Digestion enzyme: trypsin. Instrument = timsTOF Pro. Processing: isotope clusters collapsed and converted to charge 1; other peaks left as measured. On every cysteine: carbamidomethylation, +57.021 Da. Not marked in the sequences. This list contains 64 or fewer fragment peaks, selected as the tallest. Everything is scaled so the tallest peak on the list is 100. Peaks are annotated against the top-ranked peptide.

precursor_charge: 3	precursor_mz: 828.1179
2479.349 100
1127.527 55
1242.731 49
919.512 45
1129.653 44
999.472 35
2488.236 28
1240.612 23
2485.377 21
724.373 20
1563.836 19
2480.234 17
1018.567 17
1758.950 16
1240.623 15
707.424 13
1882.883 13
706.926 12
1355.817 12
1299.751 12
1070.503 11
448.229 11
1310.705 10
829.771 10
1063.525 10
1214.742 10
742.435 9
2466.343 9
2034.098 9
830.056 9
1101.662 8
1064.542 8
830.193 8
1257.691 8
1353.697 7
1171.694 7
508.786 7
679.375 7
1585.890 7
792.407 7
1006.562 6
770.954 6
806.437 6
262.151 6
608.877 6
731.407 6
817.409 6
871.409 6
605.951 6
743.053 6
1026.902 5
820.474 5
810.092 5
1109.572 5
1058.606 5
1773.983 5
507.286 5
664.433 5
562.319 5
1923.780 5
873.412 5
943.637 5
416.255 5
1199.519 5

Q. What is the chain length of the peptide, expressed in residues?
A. The peptide is 23 residues long.

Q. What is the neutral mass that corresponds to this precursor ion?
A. 2481.332 Da, the result of (m/z minus 1.00728) times 3.

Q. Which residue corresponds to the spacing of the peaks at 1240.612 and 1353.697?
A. Observed difference: 113.085. Matching residue: leucine or isoleucine (L/I). Residue mass: 113.084.

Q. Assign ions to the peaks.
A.
  1127.527 y10
  1242.731 b12
  919.512 b9
  1129.653 b11
  999.472 y8
  1240.612 y11
  724.373 y5
  1563.836 y14
  1758.950 b18
  707.424 b14 2+ iso1
  706.926 b14 2+
  1355.817 b13
  1070.503 y9
  448.229 y3
  1063.525 y10-CH4SO
  1214.742 a12
  742.435 b15 2+
  1353.697 y12
  508.786 b10 2+
  770.954 b16 2+
  262.151 y2
  871.409 y6

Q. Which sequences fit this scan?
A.
- WHVALAIGAPLLLGAGAM(+15.99)YLWSR - 99%

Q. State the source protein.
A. Mitochondrial import receptor subunit TOM70 (Tomm70, Q9CZW5), residues 42 to 64 (other genes whose proteins hold it: 1).

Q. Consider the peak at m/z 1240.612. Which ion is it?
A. Ion y11 is the peak at m/z 1240.612: the last 11 residues (LGAGAMYLWSR), charge 1+.

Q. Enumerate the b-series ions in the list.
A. b9, b10, b11, b12, b13, b14, b15, b16 and b18.

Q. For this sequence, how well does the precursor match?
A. The computed m/z is 828.1191; the error is therefore -1.5 ppm.